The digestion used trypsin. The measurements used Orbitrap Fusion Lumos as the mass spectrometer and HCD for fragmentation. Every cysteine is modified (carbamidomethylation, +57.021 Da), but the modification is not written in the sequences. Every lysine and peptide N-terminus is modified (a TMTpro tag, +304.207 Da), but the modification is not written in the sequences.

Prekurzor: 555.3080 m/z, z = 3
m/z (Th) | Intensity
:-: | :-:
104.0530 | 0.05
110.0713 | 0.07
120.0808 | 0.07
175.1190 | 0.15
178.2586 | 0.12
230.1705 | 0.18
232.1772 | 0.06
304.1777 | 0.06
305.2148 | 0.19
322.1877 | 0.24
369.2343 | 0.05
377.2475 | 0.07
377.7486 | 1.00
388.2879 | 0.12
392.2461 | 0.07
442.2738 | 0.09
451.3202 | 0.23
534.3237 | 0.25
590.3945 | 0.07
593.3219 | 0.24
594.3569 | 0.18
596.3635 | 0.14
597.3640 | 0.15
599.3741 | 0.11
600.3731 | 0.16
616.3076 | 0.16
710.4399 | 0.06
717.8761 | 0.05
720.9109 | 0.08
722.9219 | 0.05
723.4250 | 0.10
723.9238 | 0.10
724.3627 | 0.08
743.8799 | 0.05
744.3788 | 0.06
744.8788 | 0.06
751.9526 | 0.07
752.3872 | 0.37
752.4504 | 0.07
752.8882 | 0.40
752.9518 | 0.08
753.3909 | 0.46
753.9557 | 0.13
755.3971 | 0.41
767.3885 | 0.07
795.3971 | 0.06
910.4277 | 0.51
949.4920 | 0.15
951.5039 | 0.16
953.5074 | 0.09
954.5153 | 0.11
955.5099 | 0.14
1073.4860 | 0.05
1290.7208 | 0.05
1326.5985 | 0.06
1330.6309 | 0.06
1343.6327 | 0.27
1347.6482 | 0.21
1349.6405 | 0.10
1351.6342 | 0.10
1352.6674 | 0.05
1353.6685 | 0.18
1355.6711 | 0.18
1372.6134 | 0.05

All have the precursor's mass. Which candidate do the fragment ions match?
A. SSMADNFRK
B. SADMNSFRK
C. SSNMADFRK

The answer is C, SSNMADFRK. Series b and y, matched ions: 5 for A, 4 for B and 7 for C.

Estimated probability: 99%
Marked peaks: 104.0530 (Imm-M), 120.0808 (Imm-F), 305.2148 (tag ion), 369.2343 (y3-NH3++), 377.7486 (y3++), 392.2461 (b1), 451.3202 (y1), 590.3945 (y2-NH3), 593.3219 (b3), 724.3627 (b4), 795.3971 (b5), 910.4277 (b6)